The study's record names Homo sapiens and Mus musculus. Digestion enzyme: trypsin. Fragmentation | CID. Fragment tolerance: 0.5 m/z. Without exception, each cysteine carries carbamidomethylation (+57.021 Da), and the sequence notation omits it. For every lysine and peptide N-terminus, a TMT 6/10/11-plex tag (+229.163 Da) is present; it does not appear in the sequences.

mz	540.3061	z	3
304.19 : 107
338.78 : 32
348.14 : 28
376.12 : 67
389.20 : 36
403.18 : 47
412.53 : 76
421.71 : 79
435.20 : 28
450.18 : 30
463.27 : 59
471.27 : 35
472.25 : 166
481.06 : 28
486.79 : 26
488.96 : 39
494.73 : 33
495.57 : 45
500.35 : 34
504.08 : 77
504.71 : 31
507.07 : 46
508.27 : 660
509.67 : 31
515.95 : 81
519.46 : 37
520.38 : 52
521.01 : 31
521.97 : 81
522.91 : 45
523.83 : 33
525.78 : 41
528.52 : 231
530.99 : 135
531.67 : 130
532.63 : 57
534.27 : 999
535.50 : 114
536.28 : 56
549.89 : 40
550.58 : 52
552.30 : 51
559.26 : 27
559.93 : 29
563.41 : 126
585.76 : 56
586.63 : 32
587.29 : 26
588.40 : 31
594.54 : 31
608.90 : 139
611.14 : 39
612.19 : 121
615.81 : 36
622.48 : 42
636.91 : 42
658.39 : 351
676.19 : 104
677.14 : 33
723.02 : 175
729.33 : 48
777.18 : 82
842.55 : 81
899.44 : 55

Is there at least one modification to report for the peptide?
The answer is no.

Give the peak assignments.
y2 +ER at 304.19, y3 +V at 403.18, y4 +L at 515.95, y5 +C at 676.19, y6 +T at 777.18, b4 at 612.19, b6 +TE at 842.55, b7^2+ +T at 472.25, b9^2+ +CL at 608.90, b10^2+ +V at 658.39, b11^2+ +E at 723.02, prec-H2O^3+ at 534.27, y5 13C at 677.14

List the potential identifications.
* VLAVTETCLVER (99%)